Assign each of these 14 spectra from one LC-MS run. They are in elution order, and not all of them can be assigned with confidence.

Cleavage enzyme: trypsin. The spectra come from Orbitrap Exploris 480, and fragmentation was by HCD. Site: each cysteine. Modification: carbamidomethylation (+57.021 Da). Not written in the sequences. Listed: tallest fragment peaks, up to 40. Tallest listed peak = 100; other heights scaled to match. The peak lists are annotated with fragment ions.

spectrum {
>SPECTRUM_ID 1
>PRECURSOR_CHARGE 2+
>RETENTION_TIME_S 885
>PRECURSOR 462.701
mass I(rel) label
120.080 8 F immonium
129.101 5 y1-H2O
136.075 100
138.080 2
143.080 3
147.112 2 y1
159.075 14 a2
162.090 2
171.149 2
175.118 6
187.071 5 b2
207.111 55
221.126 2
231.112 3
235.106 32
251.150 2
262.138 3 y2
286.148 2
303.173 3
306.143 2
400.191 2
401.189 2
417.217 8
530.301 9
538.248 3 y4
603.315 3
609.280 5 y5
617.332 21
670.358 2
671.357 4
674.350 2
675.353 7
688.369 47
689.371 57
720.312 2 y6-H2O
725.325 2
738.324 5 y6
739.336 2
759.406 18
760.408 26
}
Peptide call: DAEAFEDK
Confidence: probable
Modifications: none
Chemical formula: C39H57N9O17
Neutral mass: 923.387 Da

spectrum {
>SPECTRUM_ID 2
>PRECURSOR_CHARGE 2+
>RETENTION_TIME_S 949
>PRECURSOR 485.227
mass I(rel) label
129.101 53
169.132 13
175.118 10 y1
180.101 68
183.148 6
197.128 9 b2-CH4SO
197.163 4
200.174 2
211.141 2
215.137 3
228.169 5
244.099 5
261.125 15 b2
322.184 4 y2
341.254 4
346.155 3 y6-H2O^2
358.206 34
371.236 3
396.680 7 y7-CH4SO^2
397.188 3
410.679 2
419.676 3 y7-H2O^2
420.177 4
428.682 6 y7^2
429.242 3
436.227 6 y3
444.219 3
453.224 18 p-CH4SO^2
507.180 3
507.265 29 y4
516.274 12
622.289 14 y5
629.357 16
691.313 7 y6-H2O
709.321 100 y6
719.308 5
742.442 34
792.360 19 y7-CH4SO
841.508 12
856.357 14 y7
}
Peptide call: LM[Oxidation]SDANFR
Confidence: secure
Modifications: oxidation on M2
Chemical formula: C40H64N12O14S
Neutral mass: 968.439 Da
Further peaks fit a co-eluting peptide: KVIISAPGGK, charge 2, m/z 485.31; its peaks: 228.17 -> b2; 341.25 -> b3; 358.21 -> y4; 429.24 -> y5; 516.27 -> y6; 629.36 -> y7; 742.44 -> y8; 841.51 -> y9

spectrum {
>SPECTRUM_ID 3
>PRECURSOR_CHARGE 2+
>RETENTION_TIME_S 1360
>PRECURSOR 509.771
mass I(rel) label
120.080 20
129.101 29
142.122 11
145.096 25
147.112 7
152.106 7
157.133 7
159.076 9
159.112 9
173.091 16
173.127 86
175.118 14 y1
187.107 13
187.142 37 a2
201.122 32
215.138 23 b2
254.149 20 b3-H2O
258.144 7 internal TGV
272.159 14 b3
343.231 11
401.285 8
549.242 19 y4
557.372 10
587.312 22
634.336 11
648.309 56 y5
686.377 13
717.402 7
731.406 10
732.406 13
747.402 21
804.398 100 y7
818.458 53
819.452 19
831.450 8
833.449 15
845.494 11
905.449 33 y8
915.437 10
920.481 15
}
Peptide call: LTGVVENMR
Confidence: secure
Modifications: none
Chemical formula: C42H75N13O14S
Neutral mass: 1017.527 Da

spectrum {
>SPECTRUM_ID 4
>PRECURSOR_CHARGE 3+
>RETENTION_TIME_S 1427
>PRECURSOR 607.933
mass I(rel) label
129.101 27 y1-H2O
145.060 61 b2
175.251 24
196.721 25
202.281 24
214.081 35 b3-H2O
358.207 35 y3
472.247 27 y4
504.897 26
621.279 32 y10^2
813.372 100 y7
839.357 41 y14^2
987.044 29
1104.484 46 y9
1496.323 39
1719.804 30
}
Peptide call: SGSAMFHYQPEDNPNK
Confidence: probable
Modifications: none
Chemical formula: C78H112N22O27S
Neutral mass: 1820.777 Da

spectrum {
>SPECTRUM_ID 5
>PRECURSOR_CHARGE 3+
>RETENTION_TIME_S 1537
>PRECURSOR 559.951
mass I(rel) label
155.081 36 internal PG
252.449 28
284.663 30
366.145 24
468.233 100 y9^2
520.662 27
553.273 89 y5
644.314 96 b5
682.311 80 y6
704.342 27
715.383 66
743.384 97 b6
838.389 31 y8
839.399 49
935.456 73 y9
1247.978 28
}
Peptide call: IRNEMVPGVEGGYTR
Confidence: probable
Modifications: none
Chemical formula: C71H116N22O23S
Neutral mass: 1676.831 Da

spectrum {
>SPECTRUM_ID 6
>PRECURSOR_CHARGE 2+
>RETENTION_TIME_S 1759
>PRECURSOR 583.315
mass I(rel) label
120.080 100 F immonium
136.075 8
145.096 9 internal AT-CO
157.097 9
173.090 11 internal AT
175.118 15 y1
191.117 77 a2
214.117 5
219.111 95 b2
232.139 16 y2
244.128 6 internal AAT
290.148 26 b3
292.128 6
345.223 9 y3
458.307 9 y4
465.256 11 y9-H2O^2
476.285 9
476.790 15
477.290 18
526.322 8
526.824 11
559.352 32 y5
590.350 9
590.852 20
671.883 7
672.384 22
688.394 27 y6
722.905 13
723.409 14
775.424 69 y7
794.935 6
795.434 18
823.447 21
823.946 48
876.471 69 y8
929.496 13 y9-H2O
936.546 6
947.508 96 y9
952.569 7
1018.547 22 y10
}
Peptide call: FAATSETLIGR
Confidence: secure
Modifications: none
Chemical formula: C51H84N14O17
Neutral mass: 1164.615 Da

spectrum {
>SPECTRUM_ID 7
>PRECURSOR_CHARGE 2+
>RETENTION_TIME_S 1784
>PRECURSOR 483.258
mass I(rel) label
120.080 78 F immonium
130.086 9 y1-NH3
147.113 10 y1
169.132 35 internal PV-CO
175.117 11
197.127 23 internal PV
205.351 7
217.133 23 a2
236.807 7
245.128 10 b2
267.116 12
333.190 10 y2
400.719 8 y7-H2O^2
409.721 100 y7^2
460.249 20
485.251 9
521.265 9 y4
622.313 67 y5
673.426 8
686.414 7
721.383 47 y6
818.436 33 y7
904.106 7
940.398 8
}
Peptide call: FPVTSTWK
Confidence: secure
Modifications: none
Chemical formula: C47H68N10O12
Neutral mass: 964.501 Da

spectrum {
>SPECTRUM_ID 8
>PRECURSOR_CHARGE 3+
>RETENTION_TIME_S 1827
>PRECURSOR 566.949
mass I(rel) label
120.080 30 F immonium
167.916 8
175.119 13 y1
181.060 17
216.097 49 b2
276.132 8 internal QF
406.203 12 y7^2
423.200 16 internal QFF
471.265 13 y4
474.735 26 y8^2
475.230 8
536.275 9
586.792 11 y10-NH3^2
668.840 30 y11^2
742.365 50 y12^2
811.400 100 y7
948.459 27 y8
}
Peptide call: SQFFQIHPENPQAR
Confidence: probable
Modifications: none
Chemical formula: C76H111N23O22
Neutral mass: 1697.825 Da

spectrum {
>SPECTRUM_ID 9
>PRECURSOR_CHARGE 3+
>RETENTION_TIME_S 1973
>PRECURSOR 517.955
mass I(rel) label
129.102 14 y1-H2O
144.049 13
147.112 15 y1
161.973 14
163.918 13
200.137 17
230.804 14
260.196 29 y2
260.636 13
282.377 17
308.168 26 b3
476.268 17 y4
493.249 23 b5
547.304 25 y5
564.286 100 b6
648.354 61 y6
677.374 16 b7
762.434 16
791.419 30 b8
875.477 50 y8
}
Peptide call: GHLANAINLTASEIK
Confidence: secure
Modifications: none
Chemical formula: C67H114N20O22
Neutral mass: 1550.843 Da

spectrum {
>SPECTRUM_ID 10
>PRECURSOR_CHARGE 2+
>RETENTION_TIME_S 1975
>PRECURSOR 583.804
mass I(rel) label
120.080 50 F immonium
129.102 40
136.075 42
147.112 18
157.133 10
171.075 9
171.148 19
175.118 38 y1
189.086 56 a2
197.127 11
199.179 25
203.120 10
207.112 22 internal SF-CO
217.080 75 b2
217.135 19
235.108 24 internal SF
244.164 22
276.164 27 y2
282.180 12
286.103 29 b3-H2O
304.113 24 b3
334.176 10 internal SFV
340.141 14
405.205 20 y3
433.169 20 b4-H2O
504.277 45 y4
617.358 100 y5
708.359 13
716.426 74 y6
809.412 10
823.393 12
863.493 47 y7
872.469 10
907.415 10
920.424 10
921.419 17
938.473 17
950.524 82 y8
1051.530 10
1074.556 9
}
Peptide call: SESFVLVETR
Confidence: secure
Modifications: none
Chemical formula: C51H83N13O18
Neutral mass: 1165.593 Da

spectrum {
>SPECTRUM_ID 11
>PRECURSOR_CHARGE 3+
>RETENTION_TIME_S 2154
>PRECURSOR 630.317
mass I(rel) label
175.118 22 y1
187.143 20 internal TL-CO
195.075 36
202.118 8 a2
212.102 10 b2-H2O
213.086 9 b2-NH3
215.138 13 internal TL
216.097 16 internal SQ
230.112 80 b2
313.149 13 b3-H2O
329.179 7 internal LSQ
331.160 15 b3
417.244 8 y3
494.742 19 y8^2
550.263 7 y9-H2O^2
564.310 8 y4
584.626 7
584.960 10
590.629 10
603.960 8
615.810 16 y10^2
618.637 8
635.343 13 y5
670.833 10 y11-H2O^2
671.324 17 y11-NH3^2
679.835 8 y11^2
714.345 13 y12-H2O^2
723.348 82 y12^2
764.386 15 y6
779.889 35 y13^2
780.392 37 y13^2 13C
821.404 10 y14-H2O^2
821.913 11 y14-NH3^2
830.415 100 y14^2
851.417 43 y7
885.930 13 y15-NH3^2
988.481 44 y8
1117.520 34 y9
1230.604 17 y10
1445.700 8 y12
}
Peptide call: TQTLSQLEHSEAFIER
Confidence: secure
Modifications: none
Chemical formula: C81H129N23O29
Neutral mass: 1887.929 Da

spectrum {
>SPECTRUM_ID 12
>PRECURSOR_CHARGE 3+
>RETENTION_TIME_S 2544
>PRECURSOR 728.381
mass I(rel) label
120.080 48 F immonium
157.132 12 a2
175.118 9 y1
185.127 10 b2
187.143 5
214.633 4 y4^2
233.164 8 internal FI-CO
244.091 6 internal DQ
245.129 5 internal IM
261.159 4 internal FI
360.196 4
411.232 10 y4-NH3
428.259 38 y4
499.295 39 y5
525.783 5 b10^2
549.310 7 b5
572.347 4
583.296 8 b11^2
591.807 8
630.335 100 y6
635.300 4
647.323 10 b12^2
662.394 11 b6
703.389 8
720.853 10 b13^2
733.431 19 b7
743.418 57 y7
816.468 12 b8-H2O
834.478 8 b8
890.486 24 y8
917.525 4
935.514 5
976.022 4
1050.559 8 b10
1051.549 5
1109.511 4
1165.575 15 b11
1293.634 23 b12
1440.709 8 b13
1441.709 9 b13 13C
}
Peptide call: ALINHLATTDDQFIMAPGVR
Confidence: secure
Modifications: none
Chemical formula: C96H155N27O29S
Neutral mass: 2182.121 Da

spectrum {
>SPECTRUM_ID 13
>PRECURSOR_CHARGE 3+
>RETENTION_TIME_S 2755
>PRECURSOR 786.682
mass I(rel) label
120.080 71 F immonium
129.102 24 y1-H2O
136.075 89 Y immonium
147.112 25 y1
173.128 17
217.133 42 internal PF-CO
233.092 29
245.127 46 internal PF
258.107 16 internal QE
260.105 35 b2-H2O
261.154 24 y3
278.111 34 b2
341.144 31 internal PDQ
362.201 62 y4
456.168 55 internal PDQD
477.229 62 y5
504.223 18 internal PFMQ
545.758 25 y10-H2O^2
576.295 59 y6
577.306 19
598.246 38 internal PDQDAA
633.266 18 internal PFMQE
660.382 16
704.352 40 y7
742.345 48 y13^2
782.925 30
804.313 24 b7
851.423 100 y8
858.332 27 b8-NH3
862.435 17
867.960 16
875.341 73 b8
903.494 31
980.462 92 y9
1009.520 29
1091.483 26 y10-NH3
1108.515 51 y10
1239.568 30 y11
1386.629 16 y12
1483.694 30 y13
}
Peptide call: YNPDQDAAPFMQEFQVDTGGK
Confidence: secure
Modifications: none
Chemical formula: C103H148N26O36S
Neutral mass: 2357.024 Da

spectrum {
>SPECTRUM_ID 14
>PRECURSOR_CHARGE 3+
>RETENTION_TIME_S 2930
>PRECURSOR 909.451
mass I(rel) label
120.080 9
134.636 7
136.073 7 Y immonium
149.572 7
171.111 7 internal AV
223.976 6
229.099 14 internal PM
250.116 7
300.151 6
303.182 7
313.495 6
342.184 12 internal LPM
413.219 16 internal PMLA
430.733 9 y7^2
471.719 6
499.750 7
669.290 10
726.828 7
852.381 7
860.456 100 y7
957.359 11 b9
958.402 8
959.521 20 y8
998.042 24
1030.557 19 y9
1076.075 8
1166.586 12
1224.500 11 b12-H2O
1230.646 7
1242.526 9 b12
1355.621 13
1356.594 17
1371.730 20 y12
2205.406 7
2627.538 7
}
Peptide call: EPEEAGQDTPSTLPMLAVPQIPSYR
Confidence: uncertain
Neutral mass: 2725.331 Da